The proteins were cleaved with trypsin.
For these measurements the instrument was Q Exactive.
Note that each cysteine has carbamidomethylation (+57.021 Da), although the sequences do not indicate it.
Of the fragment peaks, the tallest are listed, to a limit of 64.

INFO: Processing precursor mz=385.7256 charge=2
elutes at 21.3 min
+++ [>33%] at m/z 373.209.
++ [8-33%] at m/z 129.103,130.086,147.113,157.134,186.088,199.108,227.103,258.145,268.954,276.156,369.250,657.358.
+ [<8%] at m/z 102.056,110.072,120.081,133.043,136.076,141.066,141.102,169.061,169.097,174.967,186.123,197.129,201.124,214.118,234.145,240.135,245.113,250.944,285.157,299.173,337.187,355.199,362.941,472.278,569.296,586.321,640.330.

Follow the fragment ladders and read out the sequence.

The precursor appears at m/z 385.7256 with charge 2+; its neutral mass is 769.437 Da.

For the y series, read from the C-terminus and start from water plus a proton (19.018):
y1 147.113: +128.095 = K
y2 276.156: +129.043 = E
y3 373.209: +97.053 = P
y4 472.278: +99.069 = V
y5 586.321: +114.043 = N
y6 657.358: +71.037 = A
From the last y ion to the whole peptide (MH+): 113.09 = L/I

matched_peptide = LANVPEK; calculated_mass = 769.433 Da. Note that the steps do not separate L from I.

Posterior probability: 99%
Fragment matches: y3 at 373.209 | a2 at 157.134 | PE internal at 227.103 | y6 at 657.358 | y1 at 147.113 | AN internal at 186.088 | PE-CO internal at 199.108 | y2 at 276.156 | y1-H2O at 129.103 | y2-H2O at 258.145 | y1-NH3 at 130.086 | NV-CO internal at 186.123 | y4 at 472.278 | y5 at 586.321 | b3 at 299.173 | y3-H2O at 355.199 | y5-NH3 at 569.296 | y6-NH3 at 640.330 | ANV internal at 285.157 | NV internal at 214.118 | VP internal at 197.129 | imm E at 102.056